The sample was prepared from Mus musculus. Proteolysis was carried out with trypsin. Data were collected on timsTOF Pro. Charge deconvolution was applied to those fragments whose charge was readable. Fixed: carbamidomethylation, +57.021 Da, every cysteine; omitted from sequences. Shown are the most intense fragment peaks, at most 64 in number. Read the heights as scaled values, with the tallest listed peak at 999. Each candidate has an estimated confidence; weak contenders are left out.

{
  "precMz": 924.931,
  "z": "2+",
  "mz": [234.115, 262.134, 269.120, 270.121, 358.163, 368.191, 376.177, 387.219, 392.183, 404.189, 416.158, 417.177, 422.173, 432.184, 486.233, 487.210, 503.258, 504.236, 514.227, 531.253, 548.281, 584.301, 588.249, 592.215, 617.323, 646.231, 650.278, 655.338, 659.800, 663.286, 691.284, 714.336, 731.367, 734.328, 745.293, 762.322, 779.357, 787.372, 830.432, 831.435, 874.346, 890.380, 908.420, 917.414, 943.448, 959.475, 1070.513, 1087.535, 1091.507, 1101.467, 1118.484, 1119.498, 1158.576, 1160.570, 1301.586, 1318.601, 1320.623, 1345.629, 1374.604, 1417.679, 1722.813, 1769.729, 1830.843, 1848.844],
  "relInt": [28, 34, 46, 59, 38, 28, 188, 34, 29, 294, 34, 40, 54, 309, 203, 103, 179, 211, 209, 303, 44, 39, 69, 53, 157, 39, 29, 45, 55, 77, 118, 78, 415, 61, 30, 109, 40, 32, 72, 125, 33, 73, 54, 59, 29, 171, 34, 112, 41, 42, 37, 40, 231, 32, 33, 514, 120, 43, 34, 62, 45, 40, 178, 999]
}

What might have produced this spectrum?
- GPNYVCAQEVNLQNDK - secure

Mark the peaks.
y3 +NDK = 376.177, y4 +Q = 504.236, y5 +L = 617.323, y6 +N = 731.367, y7 +V = 830.432, y8 +E = 959.475, y9 +Q = 1087.535, y10 +A = 1158.576, y11 +C = 1318.601, y11^2 = 659.800, y12 +V = 1417.679, b3 +GPN = 269.120, b4 +Y = 432.184, b5 +V = 531.253, b6 +C = 691.284, b7 +A = 762.322, b8 +Q = 890.380, b10 +EV = 1118.484, b12 +NL = 1345.629, y4-H2O = 486.233, y4-NH3 = 487.210, y6-NH3 = 714.336, y9-NH3 = 1070.513, y11-NH3 = 1301.586, b5-NH3 = 514.227, b7-NH3 = 745.293, b10-NH3 = 1101.467, a4 = 404.189, a5 = 503.258, a6 = 663.286, a7 = 734.328, precursor = 1848.844

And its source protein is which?
A disintegrin and metallopeptidase domain 3 (Adam3, F8VQ03), residues 517 to 532.

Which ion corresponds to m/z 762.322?
The peak at m/z 762.322 is the ion b7, which here means the first 7 residues (GPNYVCA), charge 1+.

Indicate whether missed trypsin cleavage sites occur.
None present.

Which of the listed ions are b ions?
b3, b4, b5, b6, b7, b8, b10 and b12.